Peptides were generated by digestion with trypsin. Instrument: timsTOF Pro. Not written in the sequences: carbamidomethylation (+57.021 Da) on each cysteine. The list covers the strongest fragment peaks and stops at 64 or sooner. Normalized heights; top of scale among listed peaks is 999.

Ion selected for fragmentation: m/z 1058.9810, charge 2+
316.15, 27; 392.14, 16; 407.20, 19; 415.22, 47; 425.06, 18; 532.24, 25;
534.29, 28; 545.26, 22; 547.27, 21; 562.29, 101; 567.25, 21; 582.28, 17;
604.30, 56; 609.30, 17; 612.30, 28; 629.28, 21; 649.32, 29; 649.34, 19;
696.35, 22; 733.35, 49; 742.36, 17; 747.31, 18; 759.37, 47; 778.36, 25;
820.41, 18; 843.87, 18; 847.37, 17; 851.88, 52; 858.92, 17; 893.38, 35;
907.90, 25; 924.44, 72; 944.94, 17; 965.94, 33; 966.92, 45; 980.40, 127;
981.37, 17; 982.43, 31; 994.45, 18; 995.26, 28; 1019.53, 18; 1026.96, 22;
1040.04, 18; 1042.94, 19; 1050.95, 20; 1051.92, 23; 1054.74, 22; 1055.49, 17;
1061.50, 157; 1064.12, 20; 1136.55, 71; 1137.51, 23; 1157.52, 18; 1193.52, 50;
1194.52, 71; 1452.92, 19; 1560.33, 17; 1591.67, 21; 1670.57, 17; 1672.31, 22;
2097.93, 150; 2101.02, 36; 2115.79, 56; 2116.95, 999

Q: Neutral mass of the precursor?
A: Mass (neutral) 2115.947 Da, computed as (m/z − 1.00728) × 2.

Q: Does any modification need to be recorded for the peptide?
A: Modifications to report: none.

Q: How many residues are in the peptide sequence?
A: 20 residues in total.

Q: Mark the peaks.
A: 604.30 is y6, 733.35 is y7 +E, 893.38 is y8 +C, 980.40 is y9 +S, 1193.52 is y12 +GGV, 778.36 is y15 2+ +SQF, 851.88 is y16 2+ +F, 965.94 is y18 2+ +EV, 316.15 is b3 +SVE, 415.22 is b4 +V, 562.29 is b5 +F, 649.32 is b6 +S, 924.44 is b8 +QF, 759.37 is b7-H2O, 2116.95 is p, 1194.52 is y12 M+1

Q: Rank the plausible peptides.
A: SVEVFSQFGGVSCEGSLGDR 0.99